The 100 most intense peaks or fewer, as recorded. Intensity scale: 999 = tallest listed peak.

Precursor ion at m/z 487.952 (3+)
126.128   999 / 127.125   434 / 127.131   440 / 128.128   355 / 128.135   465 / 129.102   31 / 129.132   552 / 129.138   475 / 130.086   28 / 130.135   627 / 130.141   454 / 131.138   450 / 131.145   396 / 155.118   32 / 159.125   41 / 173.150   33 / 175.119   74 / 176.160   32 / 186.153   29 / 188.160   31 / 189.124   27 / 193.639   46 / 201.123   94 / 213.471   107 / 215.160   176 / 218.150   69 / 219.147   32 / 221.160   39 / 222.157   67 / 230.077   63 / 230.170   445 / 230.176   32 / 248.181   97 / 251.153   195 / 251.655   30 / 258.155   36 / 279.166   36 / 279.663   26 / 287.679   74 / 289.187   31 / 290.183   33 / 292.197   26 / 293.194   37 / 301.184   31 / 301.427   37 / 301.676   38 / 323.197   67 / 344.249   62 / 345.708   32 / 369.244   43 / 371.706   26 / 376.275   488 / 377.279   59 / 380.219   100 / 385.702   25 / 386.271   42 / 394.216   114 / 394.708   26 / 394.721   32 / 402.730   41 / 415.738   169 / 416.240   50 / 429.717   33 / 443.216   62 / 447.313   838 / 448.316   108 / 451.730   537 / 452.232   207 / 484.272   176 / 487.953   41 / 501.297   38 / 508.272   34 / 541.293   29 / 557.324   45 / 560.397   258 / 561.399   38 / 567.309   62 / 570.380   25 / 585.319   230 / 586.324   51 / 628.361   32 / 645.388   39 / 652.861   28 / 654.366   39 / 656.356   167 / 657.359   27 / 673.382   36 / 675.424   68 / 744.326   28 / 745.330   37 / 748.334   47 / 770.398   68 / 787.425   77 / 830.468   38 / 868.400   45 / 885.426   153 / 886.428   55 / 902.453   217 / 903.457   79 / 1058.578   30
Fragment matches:
* 376.28 = y1
* 447.31 = y2
* 560.40 = y3
* 675.42 = y4
* 386.27 = b1
* 193.64 = b1(2+)
* 501.30 = b2
* 251.15 = b2(2+)
* 301.68 = b3(2+)
* 673.38 = b4
* 787.43 = b5
* 394.22 = b5(2+)
* 902.45 = b6
* 451.73 = b6(2+)
* 508.27 = b7(2+)
* 484.27 = b2-NH3
* 585.32 = b3-NH3
* 656.36 = b4-NH3
* 770.40 = b5-NH3
* 385.70 = b5-NH3(2+)
* 885.43 = b6-NH3
* 443.22 = b6-NH3(2+)
* 645.39 = a4
* 487.95 = precursor(3+)
* 230.08 = int ND
* 230.17 = cleaved tag
* 126.13 = reporter
* 127.13 = reporter
* 127.13 = reporter
* 128.13 = reporter
* 128.14 = reporter
* 129.13 = reporter
* 129.14 = reporter
* 130.14 = reporter
* 130.14 = reporter
* 131.14 = reporter
* 131.15 = reporter
* 251.66 = b2(2+) 13C
* 377.28 = y1 13C
* 394.72 = b5(2+) 13C
* 448.32 = y2 13C
* 452.23 = b6(2+) 13C
* 561.40 = y3 13C
* 586.32 = b3-NH3 13C
* 657.36 = b4-NH3 13C
* 886.43 = b6-NH3 13C
* 903.46 = b6 13C
ID: [+229.1629]-RDTANDLAK[+229.1629] (confidence 99%)
Formula: C56[13C]8H110N16[15N]2O20
Monoisotopic mass: 1460.8353 Da
Backbone bonds with an ion: 8 of 8
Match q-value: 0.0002
Order not shown by the fragments: none

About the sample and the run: The analysed material came from Mus musculus. The sample: run type: fraction series; material: hippocampus; time: 12 months of age; extract: RIPA-insoluble fraction (8 M urea, 2% SDS); tmt mix: wild type and N40K transgenic; fraction: 33. Proteins were digested with trypsin. Peptides were fragmented with HCD and the spectra were recorded on Q Exactive HF.